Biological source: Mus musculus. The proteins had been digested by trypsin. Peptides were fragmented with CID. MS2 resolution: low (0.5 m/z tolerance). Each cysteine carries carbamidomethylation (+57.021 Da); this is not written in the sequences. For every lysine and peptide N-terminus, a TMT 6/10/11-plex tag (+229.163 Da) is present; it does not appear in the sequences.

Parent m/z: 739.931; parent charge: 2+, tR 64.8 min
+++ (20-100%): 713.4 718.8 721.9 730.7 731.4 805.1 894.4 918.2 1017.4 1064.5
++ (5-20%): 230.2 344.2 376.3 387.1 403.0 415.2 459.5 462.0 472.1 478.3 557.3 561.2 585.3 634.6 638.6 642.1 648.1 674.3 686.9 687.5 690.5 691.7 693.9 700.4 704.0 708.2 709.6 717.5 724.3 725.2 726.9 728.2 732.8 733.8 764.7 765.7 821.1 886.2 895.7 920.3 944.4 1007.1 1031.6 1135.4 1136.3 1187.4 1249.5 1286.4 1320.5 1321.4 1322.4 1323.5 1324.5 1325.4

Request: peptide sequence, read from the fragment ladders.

Converting the precursor at m/z 739.931 (2+) to neutral mass gives 1477.847 Da.

y series, read from the C-terminus, starting from water plus a proton (19.018):
y? 462.0: +443.0 = a stretch that the mass alone does not identify
y? 561.2: +99.2 = V
y? 674.3: +113.1 = L/I
y? 894.4: +220.1 = a mass that would fit G + Y
y? 1064.5: +170.1 = a mass that would fit A + V, or G + L/I
y? 1135.4: +70.9 = A
MH+ minus the last y ion: 343.5 = N with the terminal +229.16

b-ion series, N-terminus onward, starting at 1.007 (a proton):
b1 344.2: +343.2 = N with the terminal +229.16
b2 415.2: +71.0 = A
b3 472.1: +56.9 = G
b4 585.3: +113.2 = L/I
b5 642.1: +56.8 = G
b6 805.1: +163.0 = Y
b7 918.2: +113.1 = L/I
b8 1017.4: +99.2 = V
Beyond the last b ion, up to the whole peptide (MH+, less water): 443.4 = a stretch that the mass alone does not identify

The steps fix NAGLGYLV<443.0>, where a mass stands for residues that they leave open. Any L could be I.

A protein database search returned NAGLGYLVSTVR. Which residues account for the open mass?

443.0: STVR, 443.249 by calculation
The whole peptide comes to 1477.846 Da, against 1477.847 measured.

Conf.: confident
Peaks accounted for:
ion	m/z
prec-H2O++	730.7
y10	1064.5
y8	894.4
b6	805.1
b8	1017.4
b7	918.2
b4	585.3
y11	1135.4
b1	344.2
b5	642.1
b11-H2O	1286.4
b2	415.2
b3	472.1
y4	462.0
y5	561.2
y6	674.3
y11 isotope	1136.3
a4	557.3
b10-H2O	1187.4
a2	387.1